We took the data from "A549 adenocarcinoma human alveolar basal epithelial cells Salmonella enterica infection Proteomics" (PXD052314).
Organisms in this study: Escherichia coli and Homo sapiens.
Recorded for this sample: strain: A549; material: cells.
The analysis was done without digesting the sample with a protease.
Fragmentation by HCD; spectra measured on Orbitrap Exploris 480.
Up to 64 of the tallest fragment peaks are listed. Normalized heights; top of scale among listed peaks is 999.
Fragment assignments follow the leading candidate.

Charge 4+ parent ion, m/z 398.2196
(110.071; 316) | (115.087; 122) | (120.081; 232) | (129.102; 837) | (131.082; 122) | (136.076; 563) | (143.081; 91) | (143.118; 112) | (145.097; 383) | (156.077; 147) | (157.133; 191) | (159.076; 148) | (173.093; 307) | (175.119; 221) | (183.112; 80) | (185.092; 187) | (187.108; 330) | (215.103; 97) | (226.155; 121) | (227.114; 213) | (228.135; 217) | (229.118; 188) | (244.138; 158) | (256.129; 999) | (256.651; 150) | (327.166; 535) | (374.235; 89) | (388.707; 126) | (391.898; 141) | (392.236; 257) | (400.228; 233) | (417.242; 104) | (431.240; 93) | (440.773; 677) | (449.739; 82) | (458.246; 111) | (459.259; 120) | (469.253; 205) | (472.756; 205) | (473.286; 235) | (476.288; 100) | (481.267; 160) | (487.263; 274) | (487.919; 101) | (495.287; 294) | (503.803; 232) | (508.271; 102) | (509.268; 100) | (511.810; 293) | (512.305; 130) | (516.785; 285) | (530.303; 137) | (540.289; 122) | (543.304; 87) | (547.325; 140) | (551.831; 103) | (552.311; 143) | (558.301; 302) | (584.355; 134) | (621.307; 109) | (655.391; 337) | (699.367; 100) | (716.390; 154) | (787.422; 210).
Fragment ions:
- 374.235: y3+
- 417.242: y7++
- 481.267: y8++
- 516.785: y9++
- 552.311: y10++
- 244.138: b2+
- 400.228: b4+
- 487.263: b5+
- 558.301: b6+
- 543.304: b11++
- 228.135: y2-H2O+
- 229.118: y2-NH3+
- 472.756: y8-NH3++
- 508.271: y9-NH3++
- 227.114: b2-NH3+
- 469.253: b5-H2O+
- 540.289: b6-H2O+
- 530.303: a6+
Interpretation: SRVGSAAQTRAMKQV (prob. 99%)
Precursor mass error: +1.6 ppm; Cleavages seen: 8 of 14; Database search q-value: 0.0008; Species: Homo sapiens